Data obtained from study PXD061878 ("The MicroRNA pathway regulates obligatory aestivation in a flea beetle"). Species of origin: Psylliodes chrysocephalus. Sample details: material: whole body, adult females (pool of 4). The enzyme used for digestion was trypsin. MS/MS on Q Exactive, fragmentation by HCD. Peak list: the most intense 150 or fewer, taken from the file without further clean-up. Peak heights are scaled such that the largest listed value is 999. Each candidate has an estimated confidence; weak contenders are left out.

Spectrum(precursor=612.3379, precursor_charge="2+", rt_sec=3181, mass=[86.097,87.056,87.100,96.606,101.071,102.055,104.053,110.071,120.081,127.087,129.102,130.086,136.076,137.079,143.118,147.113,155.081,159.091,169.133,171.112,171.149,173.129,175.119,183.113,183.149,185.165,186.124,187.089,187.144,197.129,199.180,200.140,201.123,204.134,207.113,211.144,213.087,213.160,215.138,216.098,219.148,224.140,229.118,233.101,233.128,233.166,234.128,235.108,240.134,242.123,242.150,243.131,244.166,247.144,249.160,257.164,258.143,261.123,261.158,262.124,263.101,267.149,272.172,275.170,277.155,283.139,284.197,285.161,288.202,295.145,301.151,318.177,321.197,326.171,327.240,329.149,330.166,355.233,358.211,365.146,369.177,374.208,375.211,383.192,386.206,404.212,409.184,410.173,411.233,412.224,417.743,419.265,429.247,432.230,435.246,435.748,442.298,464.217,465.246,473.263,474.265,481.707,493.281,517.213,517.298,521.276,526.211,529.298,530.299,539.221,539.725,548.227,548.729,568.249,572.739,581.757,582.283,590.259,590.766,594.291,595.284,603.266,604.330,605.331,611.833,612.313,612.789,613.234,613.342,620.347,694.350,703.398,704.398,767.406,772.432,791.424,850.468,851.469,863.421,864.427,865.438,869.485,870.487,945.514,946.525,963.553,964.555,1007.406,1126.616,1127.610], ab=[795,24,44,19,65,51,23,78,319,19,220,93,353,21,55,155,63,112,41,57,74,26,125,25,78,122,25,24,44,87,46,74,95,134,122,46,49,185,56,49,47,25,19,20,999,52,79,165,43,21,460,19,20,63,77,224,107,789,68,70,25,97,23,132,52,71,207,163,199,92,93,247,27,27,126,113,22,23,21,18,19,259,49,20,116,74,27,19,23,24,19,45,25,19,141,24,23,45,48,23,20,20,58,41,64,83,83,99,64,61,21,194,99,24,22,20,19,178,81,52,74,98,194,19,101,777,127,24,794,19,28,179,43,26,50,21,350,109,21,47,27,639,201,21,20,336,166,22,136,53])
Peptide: PYLFVSLEQK
Probability correct: 0.99
Mods: none; Formula: C59H90N12O16; Calculated mass: 1222.6598 Da; Share of listed intensity explained: 43%; Bond coverage: 9 of 9; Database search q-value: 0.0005; Protein: Myosin heavy chain, muscle (PSYICH_LOCUS1747, A0A9P0CBR1); Neutral mass: 1222.661 Da; Termini: one end was not made by the enzyme; Residues whose order the peaks leave open: none
Peak labels:
imm(L/I): 86.097
imm(L/I) isotope: 87.100
imm(Q): 101.071
imm(E): 102.055
imm(F): 120.081
y1-H2O: 129.102
y1-NH3: 130.086
imm(Y): 136.076
imm(Y) isotope: 137.079
y1: 147.113
int SL-CO: 173.129
int SL-H2O: 183.113
int SL: 201.123
int FV-CO: 219.148
a2: 233.128
int LF-CO: 233.166
int FV: 247.144
int YL-CO: 249.160
y2-NH3: 258.143
b2: 261.123
int LF: 261.158
b2 isotope: 262.124
y2: 275.170
int YL: 277.155
int SLE: 330.166
b3: 374.208
b3 isotope: 375.211
y3-H2O: 386.206
y3: 404.212
a4: 493.281
y4: 517.298
b4: 521.276
y5: 604.330
y5 isotope: 605.331
b5: 620.347
y6: 703.398
y6 isotope: 704.398
y7: 850.468
y7 isotope: 851.469
y8: 963.553
y8 isotope: 964.555
y9: 1126.616
y9 isotope: 1127.610